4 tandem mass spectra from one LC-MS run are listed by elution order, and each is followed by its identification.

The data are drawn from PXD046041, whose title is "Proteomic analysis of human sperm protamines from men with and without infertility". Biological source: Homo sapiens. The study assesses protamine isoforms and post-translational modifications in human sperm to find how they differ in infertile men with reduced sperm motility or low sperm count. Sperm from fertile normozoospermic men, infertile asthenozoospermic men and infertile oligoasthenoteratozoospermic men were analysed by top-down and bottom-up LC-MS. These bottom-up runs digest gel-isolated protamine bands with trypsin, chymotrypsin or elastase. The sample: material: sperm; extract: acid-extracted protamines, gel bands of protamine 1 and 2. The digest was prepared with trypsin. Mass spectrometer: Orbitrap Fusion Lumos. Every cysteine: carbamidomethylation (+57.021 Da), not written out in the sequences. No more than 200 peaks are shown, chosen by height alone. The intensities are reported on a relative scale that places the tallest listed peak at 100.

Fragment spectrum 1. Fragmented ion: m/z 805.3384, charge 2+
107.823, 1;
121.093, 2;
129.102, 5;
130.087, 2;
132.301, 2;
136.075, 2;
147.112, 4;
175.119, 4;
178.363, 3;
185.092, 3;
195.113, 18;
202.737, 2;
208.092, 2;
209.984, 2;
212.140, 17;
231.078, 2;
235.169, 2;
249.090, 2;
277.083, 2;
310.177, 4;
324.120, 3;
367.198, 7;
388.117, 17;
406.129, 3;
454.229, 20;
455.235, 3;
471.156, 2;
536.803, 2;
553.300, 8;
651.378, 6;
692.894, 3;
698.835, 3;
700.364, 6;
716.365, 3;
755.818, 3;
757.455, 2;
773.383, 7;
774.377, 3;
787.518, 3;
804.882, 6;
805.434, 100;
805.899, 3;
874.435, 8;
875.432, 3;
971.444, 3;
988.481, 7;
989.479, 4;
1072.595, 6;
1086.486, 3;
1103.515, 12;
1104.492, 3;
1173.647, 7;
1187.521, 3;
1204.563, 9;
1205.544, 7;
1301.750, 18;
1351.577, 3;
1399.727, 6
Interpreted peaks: y1-H2O 129.102; y1-NH3 130.087; immonium Y 136.075; y1 147.112; int(M[Oxidation]T) 249.090; y2 310.177; y3 367.198; b3-H2O 388.117; b3 406.129; y4 454.229; y4 isotope 455.235; y5 553.300; y6 716.365; y7 773.383; y8 874.435; y8 isotope 875.432; y9-NH3 971.444; y9 988.481; y9 isotope 989.479; y10-NH3 1086.486; y10 1103.515; y11-NH3 1187.521; y11 1204.563; y12 1351.577
Best candidate: EEM[Oxidation]TDNTGYVSGYK
Confidence: confident
Formula: C67H100N16O28S
Protein: Tubulin polymerization-promoting protein family member 2 (TPPP2, P59282)
Location: 147-160
Protein's organism: Homo sapiens

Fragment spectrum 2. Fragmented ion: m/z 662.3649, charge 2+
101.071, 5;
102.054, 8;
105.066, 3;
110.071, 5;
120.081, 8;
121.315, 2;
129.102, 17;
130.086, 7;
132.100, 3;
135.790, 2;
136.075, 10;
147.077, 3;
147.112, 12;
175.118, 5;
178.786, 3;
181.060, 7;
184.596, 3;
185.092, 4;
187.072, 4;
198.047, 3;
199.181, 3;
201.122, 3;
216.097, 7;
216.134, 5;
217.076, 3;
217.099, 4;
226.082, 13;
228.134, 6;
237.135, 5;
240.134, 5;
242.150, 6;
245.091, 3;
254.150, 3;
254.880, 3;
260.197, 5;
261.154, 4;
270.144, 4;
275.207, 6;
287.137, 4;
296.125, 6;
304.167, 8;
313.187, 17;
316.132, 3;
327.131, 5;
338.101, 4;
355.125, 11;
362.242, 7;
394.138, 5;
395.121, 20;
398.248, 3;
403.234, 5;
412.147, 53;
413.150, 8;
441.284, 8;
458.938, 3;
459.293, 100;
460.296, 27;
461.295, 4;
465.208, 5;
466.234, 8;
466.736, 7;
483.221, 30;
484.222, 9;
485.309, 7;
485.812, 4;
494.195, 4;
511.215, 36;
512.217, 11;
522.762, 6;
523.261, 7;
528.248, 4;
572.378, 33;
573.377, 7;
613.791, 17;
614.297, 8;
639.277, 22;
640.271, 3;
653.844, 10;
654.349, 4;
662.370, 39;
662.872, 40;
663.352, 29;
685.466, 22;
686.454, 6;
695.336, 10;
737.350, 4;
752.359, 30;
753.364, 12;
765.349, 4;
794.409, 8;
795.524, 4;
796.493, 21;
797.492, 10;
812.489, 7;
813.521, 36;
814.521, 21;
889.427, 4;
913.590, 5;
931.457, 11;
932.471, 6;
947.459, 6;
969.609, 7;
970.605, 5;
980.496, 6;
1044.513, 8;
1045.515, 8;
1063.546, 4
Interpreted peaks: immonium Q 101.071; immonium E 102.054; y1-H2O 129.102; y1-NH3 130.086; y1 147.112; int(PS) 185.092; int(EG) 187.072; int(SK) 216.134; b2 226.082; int(VQ) 228.134; int(QL) 242.150; y2 275.207; int(PSK) 313.187; a3 327.131; b3-NH3 338.101; b3 355.125; y3 362.242; b4-H2O 394.138; b4-NH3 395.121; b4 412.147; b4 isotope 413.150; y4-H2O 441.284; y4 459.293; y4 isotope 460.296; y4 2nd isotope 461.295; a5 483.221; a5 isotope 484.222; y9++ 485.309; y9++ isotope 485.812; b5 511.215; b5 isotope 512.217; y5 572.378; y5 isotope 573.377; b6 639.277; parent++ 662.370; parent++ isotope 662.872; y6 685.466; b7 752.359; b7 isotope 753.364; y7-NH3 796.493; y7-NH3 isotope 797.492; y7 813.521; y7 isotope 814.521; y9 969.609; y9 isotope 970.605
Best candidate: [Gln->pyro-Glu]-QNEGVQLLPSKK
Confidence: confident
Formula: C58H98N16O19

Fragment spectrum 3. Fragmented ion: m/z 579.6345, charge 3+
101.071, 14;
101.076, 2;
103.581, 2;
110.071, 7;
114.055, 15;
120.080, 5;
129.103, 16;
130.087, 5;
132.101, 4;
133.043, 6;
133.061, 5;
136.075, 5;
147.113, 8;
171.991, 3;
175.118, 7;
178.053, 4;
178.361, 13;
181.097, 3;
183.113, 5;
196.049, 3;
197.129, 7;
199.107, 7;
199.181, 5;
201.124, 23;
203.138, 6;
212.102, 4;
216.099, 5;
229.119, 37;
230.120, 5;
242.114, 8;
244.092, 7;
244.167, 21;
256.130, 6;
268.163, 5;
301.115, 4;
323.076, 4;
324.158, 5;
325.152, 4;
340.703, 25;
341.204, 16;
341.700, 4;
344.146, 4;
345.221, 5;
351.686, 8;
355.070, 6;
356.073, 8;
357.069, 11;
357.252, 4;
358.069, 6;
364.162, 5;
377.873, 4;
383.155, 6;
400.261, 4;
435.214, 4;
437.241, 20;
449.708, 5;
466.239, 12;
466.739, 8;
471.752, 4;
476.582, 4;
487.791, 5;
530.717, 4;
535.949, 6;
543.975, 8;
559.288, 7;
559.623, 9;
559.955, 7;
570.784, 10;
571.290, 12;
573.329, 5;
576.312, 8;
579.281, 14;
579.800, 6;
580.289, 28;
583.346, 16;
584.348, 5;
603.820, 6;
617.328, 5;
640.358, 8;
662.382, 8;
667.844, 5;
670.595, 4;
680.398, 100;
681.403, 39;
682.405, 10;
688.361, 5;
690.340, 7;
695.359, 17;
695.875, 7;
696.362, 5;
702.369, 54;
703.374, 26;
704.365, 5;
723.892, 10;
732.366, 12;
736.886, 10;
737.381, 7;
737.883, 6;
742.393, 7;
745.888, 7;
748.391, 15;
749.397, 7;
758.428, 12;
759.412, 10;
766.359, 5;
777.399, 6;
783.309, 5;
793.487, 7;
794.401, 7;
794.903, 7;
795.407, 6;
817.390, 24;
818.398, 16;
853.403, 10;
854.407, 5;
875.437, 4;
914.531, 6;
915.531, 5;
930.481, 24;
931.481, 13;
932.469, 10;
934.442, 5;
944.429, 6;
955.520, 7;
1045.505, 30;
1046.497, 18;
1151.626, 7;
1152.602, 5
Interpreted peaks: immonium Q 101.071; b1 114.055; y1-H2O 129.103; y1-NH3 130.087; immonium C(cam) 133.043; y1 147.113; b2 242.114; y2 244.167; int(PPE) 324.158; b3-H2O 325.152; y6++ 340.703; y6++ isotope 341.204; y3 357.252; int(IPPE) 437.241; y10++ 576.312; y5 583.346; y5 isotope 584.348; y11++ 640.358; y6-H2O 662.382; y6 680.398; y6 isotope 681.403; y6 2nd isotope 682.405; y13++ 748.391; y7 793.487; y10 1151.626
Best candidate: [Acetyl]-AQTDKPTCIPPELPK
Confidence: confident
Formula: C76H125N19O25S

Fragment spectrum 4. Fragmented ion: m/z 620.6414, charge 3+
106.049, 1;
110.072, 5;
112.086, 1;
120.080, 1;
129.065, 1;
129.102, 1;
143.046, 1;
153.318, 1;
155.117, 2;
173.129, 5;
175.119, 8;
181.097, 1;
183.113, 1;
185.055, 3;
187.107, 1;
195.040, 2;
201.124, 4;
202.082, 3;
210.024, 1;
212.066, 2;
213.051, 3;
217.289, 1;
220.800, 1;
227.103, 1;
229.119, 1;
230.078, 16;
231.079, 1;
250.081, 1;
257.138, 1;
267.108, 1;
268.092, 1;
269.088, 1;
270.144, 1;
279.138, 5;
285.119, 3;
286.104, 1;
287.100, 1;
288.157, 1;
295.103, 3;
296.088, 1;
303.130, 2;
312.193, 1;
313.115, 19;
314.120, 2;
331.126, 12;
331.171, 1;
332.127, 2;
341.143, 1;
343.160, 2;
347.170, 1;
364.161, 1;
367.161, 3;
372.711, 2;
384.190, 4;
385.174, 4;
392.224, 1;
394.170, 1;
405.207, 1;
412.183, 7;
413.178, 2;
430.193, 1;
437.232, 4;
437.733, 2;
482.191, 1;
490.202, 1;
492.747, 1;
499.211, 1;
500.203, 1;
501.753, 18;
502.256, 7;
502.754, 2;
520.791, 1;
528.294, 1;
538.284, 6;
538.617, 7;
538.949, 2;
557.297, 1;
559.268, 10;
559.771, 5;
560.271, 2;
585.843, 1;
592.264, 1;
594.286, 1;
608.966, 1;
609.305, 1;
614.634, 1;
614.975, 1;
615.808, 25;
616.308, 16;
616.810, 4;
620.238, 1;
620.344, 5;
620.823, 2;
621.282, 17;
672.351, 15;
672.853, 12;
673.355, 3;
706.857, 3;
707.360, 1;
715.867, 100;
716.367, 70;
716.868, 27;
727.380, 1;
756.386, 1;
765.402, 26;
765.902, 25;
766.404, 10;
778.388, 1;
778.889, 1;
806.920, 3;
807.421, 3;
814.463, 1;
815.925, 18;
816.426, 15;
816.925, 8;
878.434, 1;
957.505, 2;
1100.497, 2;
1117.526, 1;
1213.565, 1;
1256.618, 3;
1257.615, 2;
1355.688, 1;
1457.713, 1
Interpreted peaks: immonium R-NH3 112.086; int(TV-CO) 173.129; y1 175.119; int(TV-H2O) 183.113; int(VS) 187.107; int(TV) 201.124; a2 202.082; b2-H2O 212.066; b2-NH3 213.051; int(ID) 229.119; b2 230.078; b2 isotope 231.079; int(TVS-H2O) 270.144; int(TVS) 288.157; a3 303.130; b3-H2O 313.115; b3-H2O isotope 314.120; b3 331.126; b3 isotope 332.127; y3 347.170; y6++ 372.711; b4-H2O 412.183; b4 430.193; y7++ 437.232; y7++ isotope 437.733; y8-H2O++ 492.747; b5-H2O 499.211; b5-NH3 500.203; y8++ 501.753; y8++ isotope 502.256; y8++ 2nd isotope 502.754; y9++ 559.268; y9++ isotope 559.771; y9++ 2nd isotope 560.271; parent-H2O+++ 614.634; y10++ 615.808; y10++ isotope 616.308; y10++ 2nd isotope 616.810; y11++ 672.351; y11++ isotope 672.853; y11++ 2nd isotope 673.355; y12-H2O++ 706.857; y12-H2O++ isotope 707.360; y12++ 715.867; y12++ isotope 716.367; y12++ 2nd isotope 716.868; y6-NH3 727.380; y13++ 765.402; y13++ isotope 765.902; y13++ 2nd isotope 766.404; y14-H2O++ 806.920; y14-H2O++ isotope 807.421; y14++ 815.925; y14++ isotope 816.426; y14++ 2nd isotope 816.925; y9-NH3 1100.497; y9 1117.526
Best candidate: DNTVSIIDEEQLRGDR
Confidence: confident
Formula: C75H126N24O31
Protein: Cylicin-2 (CYLC2, Q14093)
Location: 56-71
Protein's organism: Homo sapiens